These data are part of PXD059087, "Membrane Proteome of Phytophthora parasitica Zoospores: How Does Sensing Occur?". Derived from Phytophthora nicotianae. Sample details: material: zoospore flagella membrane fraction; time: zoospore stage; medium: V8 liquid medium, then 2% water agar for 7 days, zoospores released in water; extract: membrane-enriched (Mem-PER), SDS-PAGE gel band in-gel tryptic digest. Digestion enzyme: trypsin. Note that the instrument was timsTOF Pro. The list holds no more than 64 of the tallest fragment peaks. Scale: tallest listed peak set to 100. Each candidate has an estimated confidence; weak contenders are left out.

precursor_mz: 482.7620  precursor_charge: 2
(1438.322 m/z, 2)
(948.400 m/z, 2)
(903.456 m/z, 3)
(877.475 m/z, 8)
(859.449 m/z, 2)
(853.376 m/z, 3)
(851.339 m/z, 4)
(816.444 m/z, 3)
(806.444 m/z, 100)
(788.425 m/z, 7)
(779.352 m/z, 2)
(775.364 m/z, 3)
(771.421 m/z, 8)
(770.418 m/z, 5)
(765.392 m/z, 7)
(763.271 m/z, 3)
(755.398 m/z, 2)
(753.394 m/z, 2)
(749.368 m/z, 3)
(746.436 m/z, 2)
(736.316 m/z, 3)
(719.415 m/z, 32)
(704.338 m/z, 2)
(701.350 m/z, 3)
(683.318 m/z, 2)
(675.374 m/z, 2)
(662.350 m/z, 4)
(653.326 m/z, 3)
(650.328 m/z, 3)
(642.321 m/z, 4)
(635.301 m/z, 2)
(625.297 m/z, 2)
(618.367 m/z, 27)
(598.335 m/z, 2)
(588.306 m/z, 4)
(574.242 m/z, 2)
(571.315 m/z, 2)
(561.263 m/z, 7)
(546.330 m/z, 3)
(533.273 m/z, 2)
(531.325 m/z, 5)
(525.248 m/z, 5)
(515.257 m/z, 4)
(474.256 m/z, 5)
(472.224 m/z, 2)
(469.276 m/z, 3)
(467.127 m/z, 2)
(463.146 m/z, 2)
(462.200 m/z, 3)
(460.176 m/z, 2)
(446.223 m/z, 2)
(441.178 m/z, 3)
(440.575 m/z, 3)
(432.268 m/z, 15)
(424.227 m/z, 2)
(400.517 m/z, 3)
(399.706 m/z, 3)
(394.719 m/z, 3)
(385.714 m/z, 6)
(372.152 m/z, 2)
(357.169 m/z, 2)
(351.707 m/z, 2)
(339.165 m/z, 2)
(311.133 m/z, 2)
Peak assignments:
432.268 → y3 +WVK
531.325 → y4 +V
618.367 → y5 +S
719.415 → y6 +T
806.444 → y7 +S
877.475 → y8 +A
788.425 → y7-H2O
394.719 → y7-H2O++
515.257 → b6-H2O
474.256 → prec-NH3++
Putative peptide: SASTSVWVK
Conf.: 99%
Other contenders: -
Molecular formula: C43H69N11O14; Theoretical neutral mass: 963.5025 Da; Mass error: +7.1 ppm; Matched intensity: 56%; Bond coverage: 6 of 8; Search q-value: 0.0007; Neutral mass: 963.509 Da; Residues whose order the peaks leave open: W7-K9